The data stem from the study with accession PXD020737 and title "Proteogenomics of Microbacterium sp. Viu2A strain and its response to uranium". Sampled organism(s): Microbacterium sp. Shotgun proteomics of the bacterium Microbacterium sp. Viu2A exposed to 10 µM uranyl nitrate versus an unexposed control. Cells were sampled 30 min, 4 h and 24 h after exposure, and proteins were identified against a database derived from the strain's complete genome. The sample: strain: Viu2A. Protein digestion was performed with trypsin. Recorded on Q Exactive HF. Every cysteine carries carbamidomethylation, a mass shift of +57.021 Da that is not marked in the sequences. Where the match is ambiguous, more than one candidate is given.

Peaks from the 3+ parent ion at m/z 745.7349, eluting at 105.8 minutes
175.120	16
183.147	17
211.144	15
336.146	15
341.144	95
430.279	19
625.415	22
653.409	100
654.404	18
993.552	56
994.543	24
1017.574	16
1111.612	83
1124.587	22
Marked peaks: 175.120 is y(1) +R; 430.279 is y(4) +AAI; 1111.612 is y(10); 653.409 is b(7); 993.552 is b(10) +PQD; 1124.587 is b(11) +M; 625.415 is a(7); 211.144 is internal LP; 341.144 is internal PQD
Rank 1: RGGLGVLPQDMPLQDLDAAIR - 90%
Mass error: -0.6 ppm
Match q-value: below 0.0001
From protein: GMP reductase (guaB1, A0AAD3ZZP7)
Residues: 66-86
Residues the ladder does not order: R1-L7, P8-D10, P12-D17, A18-I20